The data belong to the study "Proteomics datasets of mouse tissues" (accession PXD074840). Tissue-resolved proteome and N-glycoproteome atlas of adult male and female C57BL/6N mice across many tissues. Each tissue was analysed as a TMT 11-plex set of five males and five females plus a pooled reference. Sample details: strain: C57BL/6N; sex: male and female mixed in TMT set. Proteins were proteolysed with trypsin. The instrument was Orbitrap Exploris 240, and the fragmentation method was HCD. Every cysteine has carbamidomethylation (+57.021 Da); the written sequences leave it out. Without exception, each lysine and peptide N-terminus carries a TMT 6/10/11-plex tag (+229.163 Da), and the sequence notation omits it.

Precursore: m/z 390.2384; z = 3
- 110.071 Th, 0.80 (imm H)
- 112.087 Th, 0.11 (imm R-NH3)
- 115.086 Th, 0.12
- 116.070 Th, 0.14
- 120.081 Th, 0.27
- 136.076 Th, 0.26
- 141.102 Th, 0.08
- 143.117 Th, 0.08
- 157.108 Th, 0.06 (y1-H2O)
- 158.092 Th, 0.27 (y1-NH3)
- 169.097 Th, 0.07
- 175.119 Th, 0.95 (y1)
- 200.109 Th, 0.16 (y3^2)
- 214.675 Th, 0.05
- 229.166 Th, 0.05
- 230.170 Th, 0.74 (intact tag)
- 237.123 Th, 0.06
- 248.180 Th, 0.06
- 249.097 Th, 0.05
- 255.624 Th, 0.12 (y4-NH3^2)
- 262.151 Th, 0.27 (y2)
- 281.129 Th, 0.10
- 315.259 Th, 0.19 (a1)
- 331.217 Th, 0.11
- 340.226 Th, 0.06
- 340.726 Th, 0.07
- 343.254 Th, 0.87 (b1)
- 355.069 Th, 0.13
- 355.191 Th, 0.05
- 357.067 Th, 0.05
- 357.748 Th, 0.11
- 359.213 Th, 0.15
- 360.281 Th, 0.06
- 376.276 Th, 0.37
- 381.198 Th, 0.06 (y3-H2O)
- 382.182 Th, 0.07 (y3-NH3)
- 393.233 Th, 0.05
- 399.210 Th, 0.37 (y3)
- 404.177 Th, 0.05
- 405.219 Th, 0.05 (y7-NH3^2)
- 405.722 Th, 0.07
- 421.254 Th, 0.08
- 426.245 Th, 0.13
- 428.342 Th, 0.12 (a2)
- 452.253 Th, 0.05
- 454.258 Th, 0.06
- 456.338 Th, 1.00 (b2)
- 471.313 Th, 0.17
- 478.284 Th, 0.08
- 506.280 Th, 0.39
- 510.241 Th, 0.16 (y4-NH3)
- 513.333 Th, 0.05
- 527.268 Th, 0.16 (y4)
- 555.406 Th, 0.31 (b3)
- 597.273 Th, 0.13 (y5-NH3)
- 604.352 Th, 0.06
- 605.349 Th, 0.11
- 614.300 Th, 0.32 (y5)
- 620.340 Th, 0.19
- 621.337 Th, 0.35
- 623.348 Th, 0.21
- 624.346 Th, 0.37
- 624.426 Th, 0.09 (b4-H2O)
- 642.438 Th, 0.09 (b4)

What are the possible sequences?
LIVSQHSR
Conf.: 0.99

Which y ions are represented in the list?
y1, y2, y3, y4 and y5.